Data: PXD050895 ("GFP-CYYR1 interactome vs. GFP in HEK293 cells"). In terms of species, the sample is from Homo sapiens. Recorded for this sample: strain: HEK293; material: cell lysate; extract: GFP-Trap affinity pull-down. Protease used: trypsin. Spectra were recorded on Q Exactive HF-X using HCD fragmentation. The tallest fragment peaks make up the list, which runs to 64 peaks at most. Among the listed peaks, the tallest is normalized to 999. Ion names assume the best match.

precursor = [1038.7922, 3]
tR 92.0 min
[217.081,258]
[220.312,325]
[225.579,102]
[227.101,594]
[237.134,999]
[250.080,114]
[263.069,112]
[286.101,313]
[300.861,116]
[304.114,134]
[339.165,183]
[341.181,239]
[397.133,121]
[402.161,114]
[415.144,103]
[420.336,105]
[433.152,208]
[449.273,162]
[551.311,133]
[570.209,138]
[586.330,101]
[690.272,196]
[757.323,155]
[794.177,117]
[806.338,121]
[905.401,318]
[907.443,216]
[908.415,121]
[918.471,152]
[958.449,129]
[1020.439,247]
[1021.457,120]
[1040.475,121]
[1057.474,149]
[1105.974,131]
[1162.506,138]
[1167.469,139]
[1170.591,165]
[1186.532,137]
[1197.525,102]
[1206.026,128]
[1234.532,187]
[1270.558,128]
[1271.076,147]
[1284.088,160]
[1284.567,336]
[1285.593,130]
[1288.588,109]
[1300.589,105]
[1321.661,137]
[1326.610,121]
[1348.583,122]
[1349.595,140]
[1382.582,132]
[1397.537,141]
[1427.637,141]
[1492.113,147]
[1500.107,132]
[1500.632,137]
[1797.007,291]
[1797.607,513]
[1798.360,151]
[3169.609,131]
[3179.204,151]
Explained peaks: 237.134 -> b2 +HV, 806.338 -> b7, 905.401 -> b8 +V, 1020.439 -> b9 +D, 1167.469 -> b10 +M[+15.9949], 1397.537 -> b12 +TE, 1105.974 -> b19^2, 1162.506 -> b20^2 +L, 1206.026 -> b21^2 +S, 1234.532 -> b22^2 +G, 1284.088 -> b23^2 +V, 1348.583 -> b24^2 +E, 227.101 -> y2-H2O, 1382.582 -> y25-NH3^2, 690.272 -> b12-H2O^2, 1197.525 -> b21-NH3^2, 286.101 -> int. ESS-H2O, 304.114 -> int. ESS, 433.152 -> int. ESSE, 570.209 -> int. PNNED
ID: HVPNNEDVDM[+15.9949]TELGDLFMHLSGVESSEP
Conf.: 0.90
Other candidates: n/a
Chemical formula: C131H200N34O50S2
Theoretical neutral mass: 3113.3594 Da
Intensity explained: 40%
Cleavages seen: 12 of 27
Source protein: E3 ubiquitin-protein ligase makorin-2 (MKRN2, Q9H000)
Order taken from the database: H1-V2, P3-D7, T11-E12, L13-H19, S25-P28